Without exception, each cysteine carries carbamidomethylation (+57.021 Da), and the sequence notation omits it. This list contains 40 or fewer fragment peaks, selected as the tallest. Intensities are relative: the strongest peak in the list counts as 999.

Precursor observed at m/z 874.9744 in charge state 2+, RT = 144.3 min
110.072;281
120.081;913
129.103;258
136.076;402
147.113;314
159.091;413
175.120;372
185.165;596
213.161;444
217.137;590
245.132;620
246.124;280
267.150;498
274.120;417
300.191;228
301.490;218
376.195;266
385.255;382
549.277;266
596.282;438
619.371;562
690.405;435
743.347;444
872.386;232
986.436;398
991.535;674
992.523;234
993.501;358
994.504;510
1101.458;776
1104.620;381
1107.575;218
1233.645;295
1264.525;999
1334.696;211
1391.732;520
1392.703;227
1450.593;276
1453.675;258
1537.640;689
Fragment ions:
175.120,y1+
385.255,y3+
619.371,y5+
690.405,y6+
991.535,y9+
1104.620,y10+
1233.645,y11+
1334.696,y12+
1391.732,y13+
245.132,b2+
217.137,a2+
110.072,imm. H
Best match: MLLGTEIDSVAPHPLR [0.99]
Elemental formula: C77H129N21O23S | Calculated monoisotopic mass: 1747.9291 Da | Error: +2.9 ppm | Explained intensity: 32% | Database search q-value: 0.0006 | Precursor neutral mass: 1747.934 Da
Further peaks fit a co-eluting peptide: LVSWYDNEFGYSNR/2 at m/z 875.40, with b2+ 213.161, b3+ 300.191, y3+ 376.195, y5+ 596.282, y6+ 743.347, y7+ 872.386, y8+ 986.436, y9+ 1101.458, y10+ 1264.525, y12+ 1537.640

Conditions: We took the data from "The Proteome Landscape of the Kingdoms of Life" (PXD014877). Conditions of this sample: organism: Gallus gallus; fraction: high-pH fraction 7. Protein cleavage by trypsin. For these measurements the instrument was Q Exactive and fragmentation was done by HCD.